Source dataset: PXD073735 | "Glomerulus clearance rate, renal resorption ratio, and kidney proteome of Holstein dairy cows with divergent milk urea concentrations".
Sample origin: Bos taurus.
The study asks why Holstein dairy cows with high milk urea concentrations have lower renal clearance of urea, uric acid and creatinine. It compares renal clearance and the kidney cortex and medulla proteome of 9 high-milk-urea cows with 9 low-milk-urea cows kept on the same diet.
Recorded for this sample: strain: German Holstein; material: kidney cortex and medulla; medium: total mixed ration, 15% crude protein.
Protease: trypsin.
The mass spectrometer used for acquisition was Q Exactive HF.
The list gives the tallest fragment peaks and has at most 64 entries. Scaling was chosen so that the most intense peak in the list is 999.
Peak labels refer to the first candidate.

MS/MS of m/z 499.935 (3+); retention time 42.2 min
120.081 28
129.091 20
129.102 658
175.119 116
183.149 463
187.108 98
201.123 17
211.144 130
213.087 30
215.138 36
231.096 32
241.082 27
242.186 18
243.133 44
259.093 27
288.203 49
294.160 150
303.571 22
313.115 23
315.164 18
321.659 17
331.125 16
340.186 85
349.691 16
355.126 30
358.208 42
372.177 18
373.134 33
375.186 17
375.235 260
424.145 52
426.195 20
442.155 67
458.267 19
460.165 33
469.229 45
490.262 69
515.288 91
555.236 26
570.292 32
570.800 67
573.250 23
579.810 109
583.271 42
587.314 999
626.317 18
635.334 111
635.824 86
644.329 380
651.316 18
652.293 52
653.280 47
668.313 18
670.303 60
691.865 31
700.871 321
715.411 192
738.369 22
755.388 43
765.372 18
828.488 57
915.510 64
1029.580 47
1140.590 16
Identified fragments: y1 +R (175.119); y2 +L (288.203); y3 +S (375.235); y4 +D (490.262); y5 +P (587.314); y5^2 (294.160); y6 +K (715.411); y6^2 (358.208); y7 +L (828.488); y8^2 +S (458.267); y9^2 +N (515.288); y10^2 +E (579.810); y11^2 +E (644.329); y12^2 +L (700.871); b2 +PL (211.144); b3 +E (340.186); b4 +E (469.229); b5 +N (583.271); b6 +S (670.303); y5-17 (570.292); y6-17^2 (349.691); y10-18 (1140.590); y10-18^2 (570.800); y12-18^2 (691.865); b6-18 (652.293); b6-17 (653.280); b7-18 (765.372); a2 (183.149); int(SL) (201.123); int(PD) (213.087); int(LE-28) (215.138); int(EE-28) (231.096); int(EE-18) (241.082); int(LK) (242.186); int(LE) (243.133); int(EE) (259.093); int(ENS-18) (313.115); int(NSL) (315.164); int(ENS) (331.125); int(EEN-18) (355.126); int(LEE) (372.177); int(EEN) (373.134); int(EENS) (460.165)
Peptide matches:
1. PLEENSLKPDSLR 99%
PTMs: none
Monoisotopic mass: 1496.7835 Da
Matched intensity: 75%
Backbone bonds with an ion: 12 of 12
Observed mass: 1496.783 Da
Order not shown by the fragments: none